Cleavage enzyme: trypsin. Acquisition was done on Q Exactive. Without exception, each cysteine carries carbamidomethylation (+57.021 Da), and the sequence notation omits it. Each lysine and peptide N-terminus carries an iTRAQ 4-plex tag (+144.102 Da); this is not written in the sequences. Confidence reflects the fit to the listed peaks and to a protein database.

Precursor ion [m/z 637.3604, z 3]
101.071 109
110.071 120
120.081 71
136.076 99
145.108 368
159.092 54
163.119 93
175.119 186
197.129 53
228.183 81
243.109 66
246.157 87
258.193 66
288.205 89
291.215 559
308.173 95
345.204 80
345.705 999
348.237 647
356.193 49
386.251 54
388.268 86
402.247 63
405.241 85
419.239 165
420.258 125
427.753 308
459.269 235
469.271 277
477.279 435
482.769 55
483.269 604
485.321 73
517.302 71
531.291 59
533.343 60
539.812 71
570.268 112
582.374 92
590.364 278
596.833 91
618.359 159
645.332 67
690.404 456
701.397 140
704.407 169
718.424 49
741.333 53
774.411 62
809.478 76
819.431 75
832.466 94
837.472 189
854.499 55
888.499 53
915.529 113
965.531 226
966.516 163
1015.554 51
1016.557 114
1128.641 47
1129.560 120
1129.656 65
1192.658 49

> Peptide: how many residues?
Residue count: 13.

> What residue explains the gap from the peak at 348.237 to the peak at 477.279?
For a gap of 129.042, the match is glutamate (E), with residue mass 129.043.

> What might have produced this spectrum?
KGTDFQLNQLEGK (confidence 99%)

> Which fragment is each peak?
imm Q 101.071
imm F 120.081
whole tag 145.108
internal NQ 243.109
y1+ 291.215
b4++ 345.705
y2+ 348.237
internal QLN 356.193
b5++ 419.239
y3-H2O+ 459.269
y3+ 477.279
b6++ 483.269
b7++ 539.812
y4+ 590.364
b8++ 596.833
b4+ 690.404
y5-NH3+ 701.397
y5+ 718.424
a5+ 809.478
y6+ 832.466
b5+ 837.472
b6+ 965.531
b8+ 1192.658

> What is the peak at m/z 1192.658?
You are looking at b8+ at m/z 1192.658, which corresponds to the first 8 residues (KGTDFQLN), charge 1+.

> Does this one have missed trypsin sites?
1 altogether: after K1.

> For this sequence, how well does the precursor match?
The mass error is -2.1 ppm, as the calculated m/z is 637.3618.

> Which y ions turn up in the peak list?
y1, y2, y3, y4, y5 and y6.